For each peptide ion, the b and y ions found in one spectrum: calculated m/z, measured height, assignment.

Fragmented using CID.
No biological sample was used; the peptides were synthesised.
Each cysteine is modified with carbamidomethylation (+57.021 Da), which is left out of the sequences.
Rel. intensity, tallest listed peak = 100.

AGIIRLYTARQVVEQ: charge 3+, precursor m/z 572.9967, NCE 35
276.1190 ... 3.0 <y2>
375.1874 ... 3.0 <y3>
394.2449 ... 2.0 <b7++>
444.7687 ... 2.0 <b8++>
480.2873 ... 1.0 <b9++>
558.3378 ... 20.0 <b10++>
622.3671 ... 3.0 <b11++>
671.9013 ... 35.0 <b12++>
721.4355 ... 65.0 <b13++>
785.9568 ... 100.0 <b14++>
787.4825 ... 16.0 <b7>

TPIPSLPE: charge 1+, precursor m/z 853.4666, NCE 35
245.1132 ... 9.0 <y2>
312.1918 ... 5.0 <b3>
358.1973 ... 4.0 <y3>
409.2445 ... 1.0 <b4>
496.2766 ... 7.0 <b5>
542.2820 ... 72.0 <y5>
609.3607 ... 100.0 <b6>
655.3661 ... 12.0 <y6>
706.4134 ... 3.0 <b7>
752.4189 ... 1.0 <y7>

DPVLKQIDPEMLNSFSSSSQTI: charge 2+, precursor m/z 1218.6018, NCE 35
425.2395 ... 9.0 <b4>
535.2722 ... 3.0 <y5>
553.3344 ... 6.0 <b5>
622.3043 ... 4.0 <y6>
681.3930 ... 9.0 <b6>
709.3363 ... 12.0 <y7>
790.9031 ... 1.0 <b14++>
794.4771 ... 67.0 <b7>
856.4047 ... 9.0 <y8>
864.4373 ... 2.0 <b15++>
907.9533 ... 4.0 <b16++>
909.5040 ... 100.0 <b8>
943.4367 ... 11.0 <y9>
951.4693 ... 2.0 <b17++>
994.9854 ... 4.0 <b18++>
1006.5568 ... 4.0 <b9>
1038.5013 ... 4.0 <b19++>
1057.4796 ... 20.0 <y10>
1063.0277 ... 18.0 <y19++>
1102.5306 ... 23.0 <b20++>
1112.5619 ... 4.0 <y20++>
1135.5994 ... 28.0 <b10>
1153.0544 ... 26.0 <b21++>
1161.0883 ... 9.0 <y21++>
1170.5637 ... 17.0 <y11>
1266.6399 ... 20.0 <b11>
1301.6042 ... 9.0 <y12>
1379.7239 ... 34.0 <b12>
1430.6467 ... 1.0 <y13>
1493.7668 ... 20.0 <b13>
1527.6996 ... 86.0 <y14>
1580.7988 ... 10.0 <b14>
1642.7264 ... 30.0 <y15>
1727.8673 ... 17.0 <b15>
1755.8105 ... 4.0 <y16>
1814.8993 ... 8.0 <b16>
1883.8691 ... 6.0 <y17>
1901.9314 ... 5.0 <b17>
1988.9634 ... 3.0 <b18>

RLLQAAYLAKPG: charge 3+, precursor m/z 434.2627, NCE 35
135.5999 ... 5.0 <b2++>
173.0921 ... 14.0 <y2>
243.1577 ... 15.0 <y5++>
256.1712 ... 2.0 <b4++>
270.1924 ... 2.0 <b2>
291.6897 ... 5.0 <b5++>
301.1870 ... 13.0 <y3>
324.6894 ... 41.0 <y6++>
327.2083 ... 22.0 <b6++>
360.2080 ... 12.0 <y7++>
372.2242 ... 73.0 <y4>
383.2765 ... 14.0 <b3>
395.7265 ... 18.0 <y8++>
408.7400 ... 100.0 <b7++>
459.7558 ... 1.0 <y9++>
465.2820 ... 71.0 <b8++>
485.3082 ... 56.0 <y5>
500.8005 ... 19.0 <b9++>
511.3351 ... 8.0 <b4>
516.2979 ... 7.0 <y10++>
564.8480 ... 20.0 <b10++>
572.8398 ... 5.0 <y11++>
582.3722 ... 13.0 <b5>
613.3744 ... 20.0 <b11++>
648.3715 ... 18.0 <y6>
653.4093 ... 26.0 <b6>
719.4086 ... 3.0 <y7>
816.4727 ... 22.0 <b7>
1000.5938 ... 2.0 <b9>

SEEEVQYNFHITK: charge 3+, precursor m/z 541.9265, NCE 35
217.0819 ... 10.0 <b2>
346.1245 ... 2.0 <b3>
461.7427 ... 3.0 <y7++>
475.1671 ... 2.0 <b4>
525.7720 ... 6.0 <y8++>
574.2355 ... 1.0 <b5>
575.3062 ... 10.0 <y9++>
632.2675 ... 1.0 <b10++>
639.8275 ... 16.0 <y10++>
645.3719 ... 1.0 <y5>
704.3488 ... 100.0 <y11++>
759.4148 ... 2.0 <y6>
768.8701 ... 3.0 <y12++>
922.4781 ... 2.0 <y7>

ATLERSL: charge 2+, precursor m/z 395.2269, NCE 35
132.1019 ... 2.0 <y1>
173.0921 ... 31.0 <b2>
219.1339 ... 3.0 <y2>
286.1761 ... 2.0 <b3>
309.1845 ... 41.0 <y5++>
329.6796 ... 3.0 <b6++>
359.7083 ... 12.0 <y6++>
375.2350 ... 14.0 <y3>
415.2187 ... 4.0 <b4>
504.2776 ... 36.0 <y4>
571.3198 ... 4.0 <b5>
617.3617 ... 100.0 <y5>
658.3519 ... 8.0 <b6>
718.4094 ... 4.0 <y6>

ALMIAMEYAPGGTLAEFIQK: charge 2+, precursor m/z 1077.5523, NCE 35
388.2554 ... 1.0 <y3>
500.2901 ... 1.0 <b5>
535.3239 ... 3.0 <y4>
631.3306 ... 2.0 <b6>
664.3665 ... 3.0 <y5>
697.8694 ... 1.0 <y13++>
735.4036 ... 3.0 <y6>
760.3732 ... 6.0 <b7>
848.4876 ... 4.0 <y7>
863.4294 ... 8.0 <y16++>
919.9715 ... 6.0 <y17++>
923.4365 ... 16.0 <b8>
949.5353 ... 6.0 <y8>
985.4918 ... 4.0 <y18++>
994.4736 ... 51.0 <b9>
1006.5568 ... 5.0 <y9>
1063.5782 ... 3.0 <y10>
1091.5264 ... 1.0 <b10>
1148.5479 ... 2.0 <b11>
1160.6310 ... 100.0 <y11>
1231.6681 ... 27.0 <y12>
1306.6171 ... 2.0 <b13>
1394.7314 ... 12.0 <y13>
1419.7010 ... 2.0 <b14>
1490.7382 ... 2.0 <b15>
1523.7740 ... 4.0 <y14>
1619.7808 ... 6.0 <b16>
1654.8146 ... 2.0 <y15>
1725.8517 ... 3.0 <y16>
1766.8492 ... 3.0 <b17>
1838.9357 ... 2.0 <y17>
1879.9332 ... 3.0 <b18>